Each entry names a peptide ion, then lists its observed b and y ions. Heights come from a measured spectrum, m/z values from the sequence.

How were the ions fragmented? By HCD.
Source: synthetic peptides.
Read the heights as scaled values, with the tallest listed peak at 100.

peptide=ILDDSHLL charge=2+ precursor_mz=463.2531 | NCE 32
227.175 <48> b(2)
245.186 <7> y(2)
341.164 <4> b(6)++
342.202 <3> b(3)
350.169 <30> y(6)++
382.245 <27> y(3)
469.277 <30> y(4)
584.304 <19> y(5)
681.320 <68> b(6)
699.331 <100> y(6)
794.404 <9> b(7)
812.415 <72> y(7)

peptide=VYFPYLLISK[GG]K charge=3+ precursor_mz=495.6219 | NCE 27
147.113 <4> y(1)
263.139 <41> b(2)
295.187 <12> y(4)++
351.729 <9> y(5)++
389.251 <11> y(2)
410.207 <13> b(3)
476.283 <86> y(3)
507.260 <8> b(4)
538.329 <57> y(8)++
589.367 <100> y(4)
611.863 <71> y(9)++
670.324 <24> b(5)
702.451 <66> y(5)
783.408 <41> b(6)
815.535 <26> y(6)
896.492 <16> b(7)
978.598 <11> y(7)
1075.651 <14> y(8)

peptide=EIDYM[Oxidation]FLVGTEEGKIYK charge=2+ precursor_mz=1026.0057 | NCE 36
147.113 <22> y(1)
243.134 <11> b(2)
310.176 <37> y(2)
358.161 <28> b(3)
423.260 <21> y(3)
521.224 <11> b(4)
551.355 <10> y(4)
608.377 <34> y(5)
668.260 <11> b(5)
737.419 <23> y(6)
1024.531 <100> y(9)
1123.599 <58> y(10)
1236.683 <23> y(11)
1383.752 <18> y(12)